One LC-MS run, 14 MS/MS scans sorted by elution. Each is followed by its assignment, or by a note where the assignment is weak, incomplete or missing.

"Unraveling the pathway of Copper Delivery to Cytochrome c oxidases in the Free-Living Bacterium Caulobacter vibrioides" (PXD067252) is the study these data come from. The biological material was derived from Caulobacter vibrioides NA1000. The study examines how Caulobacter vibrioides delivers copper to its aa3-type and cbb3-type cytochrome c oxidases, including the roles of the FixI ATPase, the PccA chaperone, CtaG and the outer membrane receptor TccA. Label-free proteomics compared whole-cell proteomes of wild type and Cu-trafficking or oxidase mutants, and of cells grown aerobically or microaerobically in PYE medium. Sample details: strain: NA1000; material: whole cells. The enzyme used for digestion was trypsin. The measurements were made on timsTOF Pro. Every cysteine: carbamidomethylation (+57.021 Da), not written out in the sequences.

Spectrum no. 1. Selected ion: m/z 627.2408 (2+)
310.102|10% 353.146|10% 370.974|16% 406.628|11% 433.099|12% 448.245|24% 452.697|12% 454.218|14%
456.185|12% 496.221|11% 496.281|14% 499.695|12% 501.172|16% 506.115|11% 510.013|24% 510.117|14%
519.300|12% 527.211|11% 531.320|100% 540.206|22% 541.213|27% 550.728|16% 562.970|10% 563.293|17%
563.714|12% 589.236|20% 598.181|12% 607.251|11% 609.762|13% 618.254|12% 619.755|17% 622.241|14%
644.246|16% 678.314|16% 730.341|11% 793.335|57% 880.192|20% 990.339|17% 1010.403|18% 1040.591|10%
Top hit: EDTDDDDATTR [0.90]
Share of listed intensity explained: 14%
Fragment matches: 793.335 [y7]; 448.245 [y4]; 678.314 [y6]

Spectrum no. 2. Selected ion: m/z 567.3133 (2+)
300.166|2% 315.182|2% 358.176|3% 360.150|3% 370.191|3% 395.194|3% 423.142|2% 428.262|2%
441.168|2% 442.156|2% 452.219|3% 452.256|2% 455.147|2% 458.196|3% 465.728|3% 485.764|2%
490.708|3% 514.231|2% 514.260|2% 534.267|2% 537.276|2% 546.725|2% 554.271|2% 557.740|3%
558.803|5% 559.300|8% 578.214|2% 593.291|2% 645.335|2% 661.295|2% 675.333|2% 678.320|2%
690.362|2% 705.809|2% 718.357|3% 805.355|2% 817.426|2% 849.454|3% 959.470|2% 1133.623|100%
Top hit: RQGAGTFVAAR [0.90]
Share of listed intensity explained: 59%
Fragment matches: 1133.623 [p]; 558.803 [p-NH3++]; 718.357 [b7]; 849.454 [y9]; 554.271 [b6-NH3]; 817.426 [b8]; 300.166 [y3-NH3]

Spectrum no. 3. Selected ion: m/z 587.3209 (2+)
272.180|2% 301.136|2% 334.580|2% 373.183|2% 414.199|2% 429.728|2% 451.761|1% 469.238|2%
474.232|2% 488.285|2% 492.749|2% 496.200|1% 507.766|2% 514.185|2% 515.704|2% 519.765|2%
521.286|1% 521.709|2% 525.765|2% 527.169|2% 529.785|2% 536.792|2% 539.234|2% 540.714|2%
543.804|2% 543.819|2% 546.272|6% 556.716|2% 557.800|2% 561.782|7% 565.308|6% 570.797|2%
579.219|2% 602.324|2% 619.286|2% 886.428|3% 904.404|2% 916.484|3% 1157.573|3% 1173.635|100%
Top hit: TRDTNANILR [0.90]
Share of listed intensity explained: 59%
Fragment matches: 1173.635 [p]; 916.484 [y8]; 886.428 [b8]; 474.232 [b4]; 373.183 [b3]; 536.792 [y9++]

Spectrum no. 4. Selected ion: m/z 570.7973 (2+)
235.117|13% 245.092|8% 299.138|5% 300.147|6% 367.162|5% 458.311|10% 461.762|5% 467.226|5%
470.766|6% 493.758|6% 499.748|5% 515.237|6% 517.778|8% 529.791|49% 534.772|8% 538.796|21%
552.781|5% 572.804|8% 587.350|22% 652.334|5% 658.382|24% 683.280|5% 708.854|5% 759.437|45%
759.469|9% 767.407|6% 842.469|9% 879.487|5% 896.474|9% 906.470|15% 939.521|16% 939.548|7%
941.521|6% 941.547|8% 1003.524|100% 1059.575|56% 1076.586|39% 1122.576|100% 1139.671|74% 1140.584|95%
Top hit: HPM[+15.9949]TAEVALR [0.99]
Share of listed intensity explained: 46%
Fragment matches: 1003.524 [y9]; 1140.584 [p]; 759.437 [y7]; 658.382 [y6]; 587.350 [y5]; 538.796 [p-CH4SO++]; 939.521 [y9-CH4SO]; 906.470 [y8]; 235.117 [b2]; 458.311 [y4]; 842.469 [y8-CH4SO]; 493.758 [y9-NH3++]; 683.280 [b6]

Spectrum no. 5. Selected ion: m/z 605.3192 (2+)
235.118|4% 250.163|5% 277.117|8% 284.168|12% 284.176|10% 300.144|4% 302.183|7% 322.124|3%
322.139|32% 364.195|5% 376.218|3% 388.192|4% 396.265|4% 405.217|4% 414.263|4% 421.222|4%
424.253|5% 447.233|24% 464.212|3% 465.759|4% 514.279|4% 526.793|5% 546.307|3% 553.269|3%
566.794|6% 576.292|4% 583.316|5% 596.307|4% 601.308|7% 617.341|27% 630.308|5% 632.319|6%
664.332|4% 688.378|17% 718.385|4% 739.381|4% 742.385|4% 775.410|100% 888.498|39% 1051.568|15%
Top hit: SAYLSAAVYHK [0.99]
Share of listed intensity explained: 67%
Fragment matches: 775.410 [y7]; 888.498 [y8]; 322.139 [b3]; 617.341 [y5]; 447.233 [y3]; 688.378 [y6]; 1051.568 [y9]; 284.168 [y2]; 596.307 [p-H2O++]; 664.332 [b7]; 546.307 [y4]

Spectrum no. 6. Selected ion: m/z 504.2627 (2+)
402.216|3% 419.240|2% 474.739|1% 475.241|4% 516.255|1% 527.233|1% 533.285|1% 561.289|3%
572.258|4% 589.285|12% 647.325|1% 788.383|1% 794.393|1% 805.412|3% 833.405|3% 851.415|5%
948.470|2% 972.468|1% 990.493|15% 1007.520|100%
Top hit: RGFNNPFR [0.99]
Share of listed intensity explained: 86%
Fragment matches: 1007.520 [p]; 589.285 [b5]; 851.415 [y7]; 475.241 [b4]; 572.258 [b5-NH3]; 805.412 [a7]; 402.216 [y3-NH3]; 833.405 [b7]; 561.289 [a5]; 419.240 [y3]; 647.325 [y5]; 794.393 [y6]; 533.285 [y4]; 516.255 [y4-NH3]

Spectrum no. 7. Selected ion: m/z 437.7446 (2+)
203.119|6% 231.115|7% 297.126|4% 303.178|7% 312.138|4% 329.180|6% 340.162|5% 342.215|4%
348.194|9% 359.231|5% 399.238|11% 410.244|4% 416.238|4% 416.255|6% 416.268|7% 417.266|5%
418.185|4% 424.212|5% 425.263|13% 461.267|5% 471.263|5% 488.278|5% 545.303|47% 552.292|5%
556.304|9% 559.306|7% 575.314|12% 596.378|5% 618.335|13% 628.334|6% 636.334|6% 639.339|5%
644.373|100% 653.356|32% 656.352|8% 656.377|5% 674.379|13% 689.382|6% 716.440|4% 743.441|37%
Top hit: MVVELQR [0.99]
Share of listed intensity explained: 49%
Fragment matches: 644.373 [y5]; 545.303 [y4]; 743.441 [y6]; 399.238 [y3-NH3]; 416.268 [y3]; 303.178 [y2]; 231.115 [b2]; 203.119 [a2]

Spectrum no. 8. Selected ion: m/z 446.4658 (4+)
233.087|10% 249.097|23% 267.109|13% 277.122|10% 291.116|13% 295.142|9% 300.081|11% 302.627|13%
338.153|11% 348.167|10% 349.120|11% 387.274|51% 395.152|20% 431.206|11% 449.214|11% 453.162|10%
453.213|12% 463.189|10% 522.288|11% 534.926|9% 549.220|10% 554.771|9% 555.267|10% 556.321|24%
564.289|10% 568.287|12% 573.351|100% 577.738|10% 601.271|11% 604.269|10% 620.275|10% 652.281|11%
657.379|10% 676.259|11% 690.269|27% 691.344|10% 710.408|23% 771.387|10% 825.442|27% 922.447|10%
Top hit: YEVEHWNDHWVIR [0.90]
Share of listed intensity explained: 49%
Fragment matches: 573.351 [y4]; 387.274 [y3]; 690.269 [b10-NH3++]; 825.442 [y6]; 556.321 [y4-NH3]; 249.097 [int EH-H2O]; 710.408 [y5]; 267.109 [int EH]; 922.447 [y7-NH3]; 554.771 [y8-NH3++]

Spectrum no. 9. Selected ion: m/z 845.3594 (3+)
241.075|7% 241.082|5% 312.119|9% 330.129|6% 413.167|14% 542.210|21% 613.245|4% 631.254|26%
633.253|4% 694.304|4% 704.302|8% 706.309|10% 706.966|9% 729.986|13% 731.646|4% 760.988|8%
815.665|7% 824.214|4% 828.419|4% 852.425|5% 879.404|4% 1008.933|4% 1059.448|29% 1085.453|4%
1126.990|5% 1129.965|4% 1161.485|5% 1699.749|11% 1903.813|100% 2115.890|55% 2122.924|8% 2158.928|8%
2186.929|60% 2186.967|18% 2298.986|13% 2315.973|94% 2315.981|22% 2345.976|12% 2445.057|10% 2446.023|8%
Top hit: STTGEVVHVDAGFHM[+15.9949]MGMPDAEEA [0.30] / STTGEVVHVDAGFHMM[+15.9949]GMPDAEEA [0.30] / STTGEVVHVDAGFHMMGM[+15.9949]PDAEEA [0.30]
Fragment matches (top candidate): 1903.813 [b18]; 2315.973 [b22]; 2186.929 [b21]; 2115.890 [b20]; 631.254 [y6]; 542.210 [int PDAEE]; 413.167 [int PDAE]; 2345.976 [y22]; 2158.928 [a21]; 2122.924 [b21-CH4SO]; 330.129 [y3-H2O]; 1085.453 [y20-H2O++]; 613.245 [y6-H2O]

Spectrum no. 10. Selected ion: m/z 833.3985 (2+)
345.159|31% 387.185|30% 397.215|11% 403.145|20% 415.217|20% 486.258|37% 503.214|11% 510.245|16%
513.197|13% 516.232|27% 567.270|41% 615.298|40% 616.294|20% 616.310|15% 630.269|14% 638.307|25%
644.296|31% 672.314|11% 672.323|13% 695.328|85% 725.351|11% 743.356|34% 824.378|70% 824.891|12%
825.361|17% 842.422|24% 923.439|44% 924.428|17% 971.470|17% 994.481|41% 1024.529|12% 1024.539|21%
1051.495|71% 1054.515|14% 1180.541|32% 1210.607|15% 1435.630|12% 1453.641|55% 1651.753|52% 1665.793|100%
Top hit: LVSDAEGAVEGAGGMFR [0.99]
Share of listed intensity explained: 69%
Fragment matches: 1665.793 [p]; 695.328 [y7]; 1051.495 [y11]; 824.378 [y8]; 1453.641 [y15]; 923.439 [y9]; 567.270 [y5]; 994.481 [y10]; 615.298 [b6]; 486.258 [b5]; 743.356 [b8]; 1180.541 [y12]; 638.307 [y6]; 842.422 [b9]; 415.217 [b4]; 403.145 [int SDAE]; 971.470 [b10]; 510.245 [y4]; 672.323 [b7]; 1435.630 [y15-H2O]; 824.891 [p-NH3++]; 725.351 [b8-H2O]

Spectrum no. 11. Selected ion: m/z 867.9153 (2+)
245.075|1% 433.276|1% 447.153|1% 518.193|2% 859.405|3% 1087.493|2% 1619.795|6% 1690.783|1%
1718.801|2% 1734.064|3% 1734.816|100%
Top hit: DEAMALVEWEETRR [0.90]
Share of listed intensity explained: 93%
Fragment matches: 1734.816 [p]; 1619.795 [y13]; 859.405 [p-NH3++]; 518.193 [b5]; 447.153 [b4]; 245.075 [b2]

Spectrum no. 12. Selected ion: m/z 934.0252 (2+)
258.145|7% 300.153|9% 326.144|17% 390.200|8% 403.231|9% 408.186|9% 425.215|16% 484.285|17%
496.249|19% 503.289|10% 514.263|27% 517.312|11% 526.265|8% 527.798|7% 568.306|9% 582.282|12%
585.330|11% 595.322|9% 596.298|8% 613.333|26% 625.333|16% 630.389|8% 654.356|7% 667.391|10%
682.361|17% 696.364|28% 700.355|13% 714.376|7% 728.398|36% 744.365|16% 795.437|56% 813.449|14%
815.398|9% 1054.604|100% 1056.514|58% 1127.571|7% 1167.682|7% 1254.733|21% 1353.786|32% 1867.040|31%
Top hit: AGQSVAVSLPAGQALSGVVR [0.90]
Share of listed intensity explained: 61%
Fragment matches: 1054.604 [y11]; 795.437 [b9-H2O]; 1353.786 [y14]; 1867.040 [p]; 514.263 [b6]; 613.333 [b7]; 1254.733 [y13]; 496.249 [b6-H2O]; 682.361 [b8-H2O]; 326.144 [b4-H2O]; 425.215 [b5-H2O]; 813.449 [b9]; 700.355 [b8]; 517.312 [y5]; 595.322 [b7-H2O]; 596.298 [b7-NH3]; 630.389 [y6]; 527.798 [y11++]; 1167.682 [y12]; 258.145 [int SVA]

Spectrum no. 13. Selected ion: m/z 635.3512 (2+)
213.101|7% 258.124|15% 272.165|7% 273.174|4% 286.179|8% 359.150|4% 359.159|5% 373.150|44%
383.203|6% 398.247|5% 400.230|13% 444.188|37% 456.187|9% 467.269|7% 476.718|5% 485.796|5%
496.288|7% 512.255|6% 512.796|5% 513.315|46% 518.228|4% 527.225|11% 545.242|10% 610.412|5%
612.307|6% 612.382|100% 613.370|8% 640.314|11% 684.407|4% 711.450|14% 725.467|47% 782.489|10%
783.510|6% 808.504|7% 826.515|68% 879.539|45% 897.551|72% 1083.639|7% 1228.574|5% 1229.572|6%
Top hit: DAWATLVLQRP [0.99]
Share of listed intensity explained: 79%
Fragment matches: 612.382 [y5]; 897.551 [y8]; 826.515 [y7]; 725.467 [y6]; 513.315 [y4]; 879.539 [y8-H2O]; 373.150 [b3]; 444.188 [b4]; 258.124 [int AW]; 400.230 [y3]; 640.314 [b6-H2O]; 527.225 [b5-H2O]; 286.179 [int ATL]; 808.504 [y7-H2O]; 496.288 [y4-NH3]; 1083.639 [y9]; 383.203 [y3-NH3]

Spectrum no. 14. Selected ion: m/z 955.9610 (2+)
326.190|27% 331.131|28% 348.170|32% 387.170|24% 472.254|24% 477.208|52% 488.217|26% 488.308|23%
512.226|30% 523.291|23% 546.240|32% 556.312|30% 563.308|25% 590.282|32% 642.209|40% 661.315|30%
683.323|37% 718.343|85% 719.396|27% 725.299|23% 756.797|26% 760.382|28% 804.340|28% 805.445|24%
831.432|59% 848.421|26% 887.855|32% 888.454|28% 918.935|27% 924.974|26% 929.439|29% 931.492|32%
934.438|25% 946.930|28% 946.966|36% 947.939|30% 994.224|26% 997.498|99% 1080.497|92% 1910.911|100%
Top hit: AEEFLQLGVEAFETGDR [0.90]
Share of listed intensity explained: 32%
Fragment matches: 1910.911 [p]; 1080.497 [y10]; 718.343 [b6]; 831.432 [b7]; 946.966 [p-H2O++]; 590.282 [b5]; 661.315 [y12++]; 888.454 [b8]